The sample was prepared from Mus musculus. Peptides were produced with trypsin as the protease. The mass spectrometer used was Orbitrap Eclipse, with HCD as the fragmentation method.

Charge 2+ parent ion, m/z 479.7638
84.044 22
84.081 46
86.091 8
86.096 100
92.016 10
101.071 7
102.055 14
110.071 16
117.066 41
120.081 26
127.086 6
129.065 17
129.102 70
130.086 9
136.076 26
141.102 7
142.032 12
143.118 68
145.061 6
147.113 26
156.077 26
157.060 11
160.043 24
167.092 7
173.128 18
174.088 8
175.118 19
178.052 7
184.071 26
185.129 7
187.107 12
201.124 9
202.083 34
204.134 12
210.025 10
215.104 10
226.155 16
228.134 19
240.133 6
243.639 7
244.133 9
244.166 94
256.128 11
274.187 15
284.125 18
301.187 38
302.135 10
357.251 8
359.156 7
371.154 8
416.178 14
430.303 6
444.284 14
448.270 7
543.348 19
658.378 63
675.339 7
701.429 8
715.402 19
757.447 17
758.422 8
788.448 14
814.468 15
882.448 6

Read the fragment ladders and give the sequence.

From precursor m/z 479.7638 and charge 2+, the neutral mass comes to 957.513 Da.

Start at 19.018 (water plus a proton) and follow the y series from the C-terminus:
y1 147.113: +128.095 = K
y2 244.166: +97.053 = P
y3 357.251: +113.085 = L/I
y4 444.284: +87.033 = S
y5 543.348: +99.064 = V
y6 658.378: +115.030 = D
y7 757.447: +99.069 = V
y8 814.468: +57.021 = G
Difference between MH+ and the last y ion: 144.05 = S with the terminal +57.02

Beginning at a proton (1.007), read the b ions from the N-terminus:
b1 145.061: +144.054 = S with the terminal +57.02
b2 202.083: +57.022 = G
b4 416.178: +214.095 = a gap that could be D + V

The match is (cam)-SGVDVSLPK (calculated mass 957.513 Da). Note that the steps do not separate L from I.

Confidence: 85%
Marked peaks: 84.081 (imm. K-NH3) | 86.096 (imm. L/I) | 117.066 (a1) | 129.102 (y1-H2O) | 130.086 (y1-NH3) | 145.061 (b1) | 147.113 (y1) | 174.088 (a2) | 184.071 (b2-H2O) | 202.083 (b2) | 226.155 (y2-H2O) | 244.166 (y2) | 284.125 (int DVS-H2O) | 302.135 (int DVS) | 357.251 (y3) | 416.178 (b4) | 444.284 (y4) | 543.348 (y5) | 658.378 (y6) | 757.447 (y7) | 814.468 (y8)